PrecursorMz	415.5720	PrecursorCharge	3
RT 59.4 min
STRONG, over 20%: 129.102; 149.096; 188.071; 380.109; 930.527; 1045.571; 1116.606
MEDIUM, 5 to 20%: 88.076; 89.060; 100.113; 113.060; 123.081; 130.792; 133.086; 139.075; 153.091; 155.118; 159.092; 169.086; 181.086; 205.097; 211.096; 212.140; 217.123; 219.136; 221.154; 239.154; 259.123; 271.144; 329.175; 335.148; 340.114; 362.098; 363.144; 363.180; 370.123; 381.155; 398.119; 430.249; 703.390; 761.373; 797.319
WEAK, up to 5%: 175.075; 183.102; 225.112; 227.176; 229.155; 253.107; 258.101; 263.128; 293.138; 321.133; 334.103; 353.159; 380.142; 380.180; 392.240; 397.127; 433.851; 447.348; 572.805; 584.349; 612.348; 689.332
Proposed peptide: KAWRGTLARW (confidence 99%)
Modifications: none
Molecular formula: C58H89N19O12
Theoretical neutral mass: 1243.6938 Da
Explained intensity: 24%
Cleavages seen: 5 of 9
Species: Homo sapiens
Order not fixed by the main ion series: G5-R9
Interpreted peaks: 205.097 [y1+], 703.390 [y6+], 430.249 [y7++], 1045.571 [y8+], 1116.606 [y9+], 159.092 [W immonium]

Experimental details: Taxon: Homo sapiens. About 98 million thawed leukemic blasts were snap-frozen. MHC class I peptides were immunopurified and analysed by label-free LC-MS/MS on a Q Exactive HF, mostly in two technical replicates per sample. Recorded for this sample: material: leukemic blasts; clinical group: acute myeloid leukemia; extract: MHC class I peptides. Measurement was carried out with no protease digestion. The instrument used was Q Exactive HF.